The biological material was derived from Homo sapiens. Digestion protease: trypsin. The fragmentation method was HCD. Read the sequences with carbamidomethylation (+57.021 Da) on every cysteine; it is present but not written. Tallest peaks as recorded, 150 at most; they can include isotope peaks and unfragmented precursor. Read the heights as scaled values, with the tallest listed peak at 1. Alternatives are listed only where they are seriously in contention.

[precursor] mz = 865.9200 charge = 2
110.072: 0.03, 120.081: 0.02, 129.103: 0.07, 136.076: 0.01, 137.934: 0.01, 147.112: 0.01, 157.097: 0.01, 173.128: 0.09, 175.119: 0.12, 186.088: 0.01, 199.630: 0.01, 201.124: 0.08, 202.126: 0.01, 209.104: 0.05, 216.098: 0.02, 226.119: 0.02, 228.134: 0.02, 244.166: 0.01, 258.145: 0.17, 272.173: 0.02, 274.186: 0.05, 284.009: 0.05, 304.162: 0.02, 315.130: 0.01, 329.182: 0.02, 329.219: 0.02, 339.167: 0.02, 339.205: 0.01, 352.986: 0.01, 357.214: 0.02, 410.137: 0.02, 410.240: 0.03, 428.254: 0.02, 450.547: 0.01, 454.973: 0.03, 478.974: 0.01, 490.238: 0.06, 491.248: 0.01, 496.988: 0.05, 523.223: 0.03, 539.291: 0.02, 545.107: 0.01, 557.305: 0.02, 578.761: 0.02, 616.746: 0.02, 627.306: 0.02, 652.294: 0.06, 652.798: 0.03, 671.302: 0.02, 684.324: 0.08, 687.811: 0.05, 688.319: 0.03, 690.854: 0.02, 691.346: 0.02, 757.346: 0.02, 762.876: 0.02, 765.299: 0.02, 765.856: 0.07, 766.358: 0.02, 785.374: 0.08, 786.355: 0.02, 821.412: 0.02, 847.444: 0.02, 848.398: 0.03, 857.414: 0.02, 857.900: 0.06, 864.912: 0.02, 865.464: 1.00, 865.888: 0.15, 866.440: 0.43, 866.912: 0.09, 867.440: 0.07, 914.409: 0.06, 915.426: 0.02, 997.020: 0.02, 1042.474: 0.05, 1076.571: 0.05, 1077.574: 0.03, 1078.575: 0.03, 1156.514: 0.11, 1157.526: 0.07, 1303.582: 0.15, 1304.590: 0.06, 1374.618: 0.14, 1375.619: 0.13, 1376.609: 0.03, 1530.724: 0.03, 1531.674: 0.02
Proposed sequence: TVGVAFNQETGHWER
P(correct): 0.99
Other contenders: none found
Formula: C76H111N23O24; Calculated monoisotopic mass: 1729.8172 Da; Error: +4.7 ppm; Matched intensity: 44%; Protein match: Activating molecule in BECN1-regulated autophagy protein 1 (AMBRA1, Q9C0C7); Position in protein: 645-659; Organism: Homo sapiens; Observed mass: 1729.825 Da; Order taken from the database: T1-V2
Ions assigned: 175.119 = y1, 304.162 = y2, 490.238 = y3, 627.306 = y4, 684.324 = y5, 785.374 = y6, 914.409 = y7, 1042.474 = y8, 1156.514 = y9, 578.761 = y9^2, 1303.582 = y10, 652.294 = y10^2, 1374.618 = y11, 687.811 = y11^2, 1530.724 = y13, 765.856 = y13^2, 201.124 = b2, 258.145 = b3, 357.214 = b4, 428.254 = b5, 757.346 = y13-NH3^2, 339.205 = b4-H2O, 410.240 = b5-H2O, 557.305 = b6-H2O, 173.128 = a2, 329.219 = a4, 857.414 = parent-NH3^2, 129.103 = int VG-CO, 157.097 = int VG, 228.134 = int GVA, 110.072 = imm(H), 120.081 = imm(F), 202.126 = b2 iso1, 652.798 = y10^2 iso1, 688.319 = y11^2 iso1, 766.358 = y13^2 iso1, 1157.526 = y9 iso1, 1304.590 = y10 iso1, 1375.619 = y11 iso1